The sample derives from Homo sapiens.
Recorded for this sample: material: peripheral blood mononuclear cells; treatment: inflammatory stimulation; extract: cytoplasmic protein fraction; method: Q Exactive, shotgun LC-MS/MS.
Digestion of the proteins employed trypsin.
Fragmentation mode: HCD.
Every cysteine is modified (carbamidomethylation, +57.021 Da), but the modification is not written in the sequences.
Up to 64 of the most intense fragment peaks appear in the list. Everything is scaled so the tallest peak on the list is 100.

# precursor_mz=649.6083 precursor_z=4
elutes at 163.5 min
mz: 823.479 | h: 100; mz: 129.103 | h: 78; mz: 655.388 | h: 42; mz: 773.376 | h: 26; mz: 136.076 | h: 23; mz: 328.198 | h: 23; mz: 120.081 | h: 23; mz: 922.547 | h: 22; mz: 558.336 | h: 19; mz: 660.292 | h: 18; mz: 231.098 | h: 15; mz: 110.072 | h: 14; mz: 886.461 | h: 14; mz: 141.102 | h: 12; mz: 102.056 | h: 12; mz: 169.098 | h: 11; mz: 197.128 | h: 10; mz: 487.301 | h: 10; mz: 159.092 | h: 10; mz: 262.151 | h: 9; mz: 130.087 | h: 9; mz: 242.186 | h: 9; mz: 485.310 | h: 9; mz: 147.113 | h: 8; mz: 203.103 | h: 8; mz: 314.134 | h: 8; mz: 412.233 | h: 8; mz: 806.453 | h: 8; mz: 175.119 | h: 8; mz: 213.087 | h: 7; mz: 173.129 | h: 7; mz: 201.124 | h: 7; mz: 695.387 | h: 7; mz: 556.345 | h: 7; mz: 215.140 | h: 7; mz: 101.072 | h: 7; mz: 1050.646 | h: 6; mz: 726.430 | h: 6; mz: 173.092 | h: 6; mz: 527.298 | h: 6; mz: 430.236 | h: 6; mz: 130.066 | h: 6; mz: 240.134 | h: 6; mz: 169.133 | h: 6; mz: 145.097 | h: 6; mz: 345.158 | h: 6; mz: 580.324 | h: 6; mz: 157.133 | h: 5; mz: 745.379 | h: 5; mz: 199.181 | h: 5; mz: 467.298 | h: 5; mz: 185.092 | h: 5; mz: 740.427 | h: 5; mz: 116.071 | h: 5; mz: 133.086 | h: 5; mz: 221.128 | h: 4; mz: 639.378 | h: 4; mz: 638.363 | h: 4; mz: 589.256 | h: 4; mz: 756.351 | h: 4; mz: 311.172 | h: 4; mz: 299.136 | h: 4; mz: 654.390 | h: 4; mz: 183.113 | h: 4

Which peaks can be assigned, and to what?
imm(E) 102.06, y1-H2O 129.10, y1-NH3 130.09, int. PA-CO 141.10, int. TA-CO 145.10, y1 147.11, imm(W) 159.09, int. PA 169.10, int. VP-CO 169.13, int. TA 173.09, int. SL-CO 173.13, int. SL-H2O 183.11, int. VP 197.13, int. SL 201.12, int. TE-CO 203.10, int. TE-H2O 213.09, int. IT 215.14, int. TE 231.10, int. APA 240.13, int. LK 242.19, y6^2 328.20, int. CAL 345.16, int. PASR 412.23, y4 487.30, y5 558.34, int. PAPASR 580.32, b4 589.26, y6-NH3 638.36, y13^2 654.39, y6 655.39, b5 660.29, y7 726.43, a6 745.38, b6-NH3 756.35, b6 773.38, y8-NH3 806.45, y8 823.48, b7 886.46, y9 922.55, y10 1050.65

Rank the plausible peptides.
KNWCALITETAGSLKVPAPASRPK
P(correct): 0.99